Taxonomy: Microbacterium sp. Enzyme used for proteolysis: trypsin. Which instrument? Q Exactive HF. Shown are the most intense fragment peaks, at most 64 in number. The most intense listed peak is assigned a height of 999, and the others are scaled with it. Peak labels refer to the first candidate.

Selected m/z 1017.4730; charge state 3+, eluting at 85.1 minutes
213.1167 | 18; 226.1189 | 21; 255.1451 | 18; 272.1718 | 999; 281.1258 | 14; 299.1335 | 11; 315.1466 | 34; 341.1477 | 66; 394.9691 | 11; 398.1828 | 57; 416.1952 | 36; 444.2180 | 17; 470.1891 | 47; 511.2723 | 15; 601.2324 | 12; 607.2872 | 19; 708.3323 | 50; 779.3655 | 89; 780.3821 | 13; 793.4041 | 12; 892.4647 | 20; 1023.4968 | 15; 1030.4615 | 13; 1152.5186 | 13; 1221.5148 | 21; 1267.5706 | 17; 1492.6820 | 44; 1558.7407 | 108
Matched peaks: 226.1189 [int PGA], 255.1451 [y_2-NH3], 272.1718 [y_2], 315.1466 [b_3], 341.1477 [int GEPG], 398.1828 [b_4-H2O], 416.1952 [b_4], 444.2180 [y_4], 470.1891 [int PGADE], 511.2723 [b_5-H2O], 601.2324 [int PGADEM], 607.2872 [y_5], 708.3323 [y_6], 779.3655 [y_7], 892.4647 [y_8], 1023.4968 [y_9], 1267.5706 [y_11], 1492.6820 [y_14], 1558.7407 [b_15]
Putative peptide: AGWTIATQAFHSTGEPGADEMLATYGDPR
Assignment confidence: 0.90
PTMs: none; Mass error: +3.1 ppm; Intensity explained: 93%; Bond coverage: 11 of 28; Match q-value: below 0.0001; Order taken from the database: A1-W3, I5-E15, P16-A18, D19-E20, G26-D27, P28-R29